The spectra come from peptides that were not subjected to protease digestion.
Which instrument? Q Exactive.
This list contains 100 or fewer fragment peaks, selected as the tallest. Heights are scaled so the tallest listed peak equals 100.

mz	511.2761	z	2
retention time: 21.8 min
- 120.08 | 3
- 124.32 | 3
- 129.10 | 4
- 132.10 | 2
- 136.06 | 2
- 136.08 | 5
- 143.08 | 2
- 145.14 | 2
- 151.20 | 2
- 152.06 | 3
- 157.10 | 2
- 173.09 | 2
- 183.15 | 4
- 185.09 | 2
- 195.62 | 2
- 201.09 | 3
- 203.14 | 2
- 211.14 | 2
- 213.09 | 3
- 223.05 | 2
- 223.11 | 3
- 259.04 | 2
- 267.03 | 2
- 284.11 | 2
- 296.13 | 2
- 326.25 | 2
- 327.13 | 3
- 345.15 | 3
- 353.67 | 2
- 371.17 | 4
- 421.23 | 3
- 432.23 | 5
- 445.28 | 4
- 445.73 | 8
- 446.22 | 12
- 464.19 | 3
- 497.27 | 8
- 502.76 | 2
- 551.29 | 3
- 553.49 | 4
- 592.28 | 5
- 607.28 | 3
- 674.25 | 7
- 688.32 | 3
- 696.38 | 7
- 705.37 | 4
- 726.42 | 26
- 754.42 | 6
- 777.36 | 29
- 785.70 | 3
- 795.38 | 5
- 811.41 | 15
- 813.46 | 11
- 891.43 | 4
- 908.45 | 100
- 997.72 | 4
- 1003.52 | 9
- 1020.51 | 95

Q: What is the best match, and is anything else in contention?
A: LPDNHKNAL
Reliability: very high

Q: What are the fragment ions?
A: y(8)+ = 908.45, y(7)+ = 811.41, y(8)-NH3++ = 446.22, b(8)++ = 445.73, y(6)+ = 696.38, int PDNHK = 592.28, y(4)+ = 445.28, y(8)-NH3+ = 891.43, a(2)+ = 183.15, b(6)+ = 705.37, int PDNH = 464.19, int PDN = 327.13, y(1)+ = 132.10, b(2)+ = 211.14, y(2)+ = 203.14, p-NH3++ = 502.76

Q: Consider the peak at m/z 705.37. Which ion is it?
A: Ion: b(6)+. m/z: 705.37. Corresponds to the first 6 residues (LPDNHK), charge 1+.

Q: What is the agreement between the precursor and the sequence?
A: Calculated m/z 511.2749 implies an error of +2.4 ppm.